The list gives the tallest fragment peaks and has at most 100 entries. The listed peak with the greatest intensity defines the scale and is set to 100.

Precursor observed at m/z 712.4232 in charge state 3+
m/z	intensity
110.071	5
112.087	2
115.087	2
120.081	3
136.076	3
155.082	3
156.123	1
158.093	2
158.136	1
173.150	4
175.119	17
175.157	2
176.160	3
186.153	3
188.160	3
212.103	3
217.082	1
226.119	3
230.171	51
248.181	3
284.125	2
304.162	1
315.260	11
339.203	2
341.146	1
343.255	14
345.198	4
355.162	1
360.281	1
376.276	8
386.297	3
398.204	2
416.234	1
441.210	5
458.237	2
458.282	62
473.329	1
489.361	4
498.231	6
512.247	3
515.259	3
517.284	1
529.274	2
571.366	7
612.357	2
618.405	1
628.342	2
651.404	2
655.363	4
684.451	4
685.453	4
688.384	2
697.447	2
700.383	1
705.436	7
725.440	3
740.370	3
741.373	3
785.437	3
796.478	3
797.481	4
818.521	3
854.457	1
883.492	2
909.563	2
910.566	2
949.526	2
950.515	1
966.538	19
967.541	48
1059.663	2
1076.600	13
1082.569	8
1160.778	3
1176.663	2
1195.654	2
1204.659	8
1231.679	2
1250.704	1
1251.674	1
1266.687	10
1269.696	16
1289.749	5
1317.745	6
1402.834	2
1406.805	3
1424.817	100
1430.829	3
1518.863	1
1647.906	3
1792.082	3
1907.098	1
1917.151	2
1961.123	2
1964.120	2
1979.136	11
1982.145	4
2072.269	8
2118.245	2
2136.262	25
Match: (tmt)-DATSK(tmt)DQLISELK(tmt) - probable, 90%
Modified residues: a TMT 6/10/11-plex tag on the N-terminus, a TMT 6/10/11-plex tag on K5 and a TMT 6/10/11-plex tag on K13; Formula: C85[13C]12H166N19[15N]3O30; Calculated monoisotopic mass: 2134.2454 Da; Share of listed intensity explained: 19%; Bond coverage: 10 of 12; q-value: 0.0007; Protein match: Golgin subfamily A member 3 (GOLGA3, Q08378); Residues: 858-870; Organism: Homo sapiens; Stretches of unproven order: S4-D6
Peak identities: 230.17 tag ion, 1076.60 b6, 376.28 y1, 1204.66 b7, 705.44 y4, 1317.75 b8, 1289.75 a8, 345.20 b1, 489.36 y2, 818.52 y5, 1430.83 b9, 1059.66 y7, 1176.66 a7, 1402.83 a9, 416.23 b2, 517.28 b3, 618.41 y3

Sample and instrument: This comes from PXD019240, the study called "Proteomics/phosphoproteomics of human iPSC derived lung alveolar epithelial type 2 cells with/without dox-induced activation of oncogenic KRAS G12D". Material from Homo sapiens was analysed. Sample details: strain: iPSC line with NKX2-1 GFP and SFTPC tdTomato reporters; material: iPSC-derived alveolar epithelial type 2 cells; genotype: doxycycline-inducible KRAS G12D in AAVS1; extract: whole proteome; tmt mix: doxycycline vs vehicle. Peptides were produced with trypsin as the protease. Acquisition was done on Q Exactive HF-X. Fragments with a clear isotope pattern were recalculated as singly charged ions.